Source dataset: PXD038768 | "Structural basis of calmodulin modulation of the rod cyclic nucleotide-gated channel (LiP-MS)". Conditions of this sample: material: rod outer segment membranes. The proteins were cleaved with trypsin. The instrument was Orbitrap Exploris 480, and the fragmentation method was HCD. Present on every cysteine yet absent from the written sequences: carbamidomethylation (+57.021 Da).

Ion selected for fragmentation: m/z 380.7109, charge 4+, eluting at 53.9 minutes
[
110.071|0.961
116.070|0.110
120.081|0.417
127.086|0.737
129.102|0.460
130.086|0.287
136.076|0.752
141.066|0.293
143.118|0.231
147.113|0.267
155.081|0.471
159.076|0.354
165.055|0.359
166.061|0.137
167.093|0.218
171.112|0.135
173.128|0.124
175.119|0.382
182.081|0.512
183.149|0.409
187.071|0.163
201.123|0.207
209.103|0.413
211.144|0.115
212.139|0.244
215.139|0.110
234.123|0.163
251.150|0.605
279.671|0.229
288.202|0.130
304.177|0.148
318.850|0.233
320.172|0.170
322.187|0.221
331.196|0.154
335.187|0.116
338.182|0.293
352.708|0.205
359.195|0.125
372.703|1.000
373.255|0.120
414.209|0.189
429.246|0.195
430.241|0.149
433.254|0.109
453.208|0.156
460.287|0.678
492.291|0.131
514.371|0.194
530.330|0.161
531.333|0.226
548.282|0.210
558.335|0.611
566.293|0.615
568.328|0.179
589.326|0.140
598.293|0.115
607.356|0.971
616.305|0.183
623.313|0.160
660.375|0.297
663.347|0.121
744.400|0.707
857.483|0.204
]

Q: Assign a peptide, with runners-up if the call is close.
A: LHSLDPLGEARPSK (confidence 99%)

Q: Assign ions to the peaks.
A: 110.07 -> immonium H, 129.10 -> y1-H2O, 130.09 -> y1-NH3, 147.11 -> y1, 251.15 -> b2, 279.67 -> y5^2+, 318.85 -> y9^3+, 320.17 -> b3-H2O, 331.20 -> y3, 335.19 -> y6-H2O^2+, 338.18 -> b3, 372.70 -> y7^2+, 414.21 -> int GEAR, 429.25 -> y8^2+, 433.25 -> b4-H2O, 453.21 -> int HSLD, 548.28 -> b5-H2O, 558.34 -> y5, 566.29 -> b5, 663.35 -> b6, 744.40 -> y7, 857.48 -> y8

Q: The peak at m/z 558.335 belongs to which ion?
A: At m/z 558.335 the ion is y5, which denotes the last 5 residues (ARPSK), charge 1+.